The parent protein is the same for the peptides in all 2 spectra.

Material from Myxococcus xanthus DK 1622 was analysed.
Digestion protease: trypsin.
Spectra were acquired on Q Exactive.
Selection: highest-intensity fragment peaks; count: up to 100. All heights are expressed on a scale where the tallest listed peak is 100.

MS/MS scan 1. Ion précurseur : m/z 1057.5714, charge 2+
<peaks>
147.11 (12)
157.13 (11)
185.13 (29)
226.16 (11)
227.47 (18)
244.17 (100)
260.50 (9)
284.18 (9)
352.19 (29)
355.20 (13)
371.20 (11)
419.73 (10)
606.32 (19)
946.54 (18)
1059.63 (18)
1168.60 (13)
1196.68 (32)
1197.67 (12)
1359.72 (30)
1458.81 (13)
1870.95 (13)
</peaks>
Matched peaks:
147.11 y1 +K
244.17 y2 +P
606.32 y5 +SFQ
946.54 y9
1059.63 y10 +L
1196.68 y11 +H
1458.81 y13 +VY
185.13 b2 +AL
371.20 b4 +EG
1168.60 b11
1870.95 b18
226.16 y2-H2O
355.20 y3-NH3
157.13 a2
Plausible peptides:
1. ALEGVDAVYHLAGLVSFQPK (confidence 99%)

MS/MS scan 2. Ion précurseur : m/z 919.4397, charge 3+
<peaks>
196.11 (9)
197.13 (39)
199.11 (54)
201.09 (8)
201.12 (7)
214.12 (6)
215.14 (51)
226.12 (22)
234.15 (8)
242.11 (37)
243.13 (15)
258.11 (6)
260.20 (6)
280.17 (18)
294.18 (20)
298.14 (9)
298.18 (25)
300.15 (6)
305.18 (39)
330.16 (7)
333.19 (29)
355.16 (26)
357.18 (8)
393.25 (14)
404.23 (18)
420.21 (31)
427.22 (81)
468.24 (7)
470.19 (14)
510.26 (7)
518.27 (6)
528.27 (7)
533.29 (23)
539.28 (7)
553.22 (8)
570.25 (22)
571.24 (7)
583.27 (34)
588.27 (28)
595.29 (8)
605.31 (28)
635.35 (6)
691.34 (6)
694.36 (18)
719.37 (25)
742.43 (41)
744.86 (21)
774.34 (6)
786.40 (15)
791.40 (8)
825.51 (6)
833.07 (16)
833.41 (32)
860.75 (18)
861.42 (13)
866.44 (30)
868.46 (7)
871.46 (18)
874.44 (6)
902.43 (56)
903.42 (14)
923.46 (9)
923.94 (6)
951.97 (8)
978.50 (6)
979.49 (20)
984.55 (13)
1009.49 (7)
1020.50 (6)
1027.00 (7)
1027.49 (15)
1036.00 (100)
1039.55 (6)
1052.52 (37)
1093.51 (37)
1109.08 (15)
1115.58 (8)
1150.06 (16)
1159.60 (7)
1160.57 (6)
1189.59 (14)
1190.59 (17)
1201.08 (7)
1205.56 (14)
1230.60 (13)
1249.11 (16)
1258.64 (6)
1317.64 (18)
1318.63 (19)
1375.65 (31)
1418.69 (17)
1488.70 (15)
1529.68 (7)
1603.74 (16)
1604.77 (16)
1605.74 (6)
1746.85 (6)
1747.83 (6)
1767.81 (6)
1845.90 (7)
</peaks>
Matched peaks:
234.15 y2 +SK
305.18 y3 +A
420.21 y4 +D
533.29 y5 +L
719.37 y6 +W
866.44 y7 +F
1052.52 y8 +W
1189.59 y9 +H
595.29 y9++
1318.63 y10 +E
1375.65 y11 +G
1488.70 y12 +I
744.86 y12++
1603.74 y13 +D
1845.90 y15 +EI
923.46 y15++
1036.00 y17++ +PQ
1093.51 y18++ +D
1150.06 y19++ +L
1249.11 y21++ +PT
833.07 y21+++
357.18 b4
1027.00 y17-H2O++
1027.49 y17-NH3++
242.11 b3-H2O
300.15 int(TTP)
355.16 int(PQE)
427.22 int(PTLD)
468.24 int(PQEI)
470.19 int(DPQE)
583.27 int(PQEID)
833.41 y21+++ isotope
1190.59 y9 isotope
Plausible peptides:
1. GTTPTLDPQEIDIGEHWFWLDASK (confidence 90%)

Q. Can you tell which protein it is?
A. NAD dependent epimerase/dehydratase family protein (MXAN_1527, Q1DC44).

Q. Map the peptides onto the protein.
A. ALEGVDAVYHLAGLVSFQPK (59-78), GTTPTLDPQEIDIGEHWFWLDASK (273-296).

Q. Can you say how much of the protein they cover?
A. Coverage: 44 of 342 residues, 13%.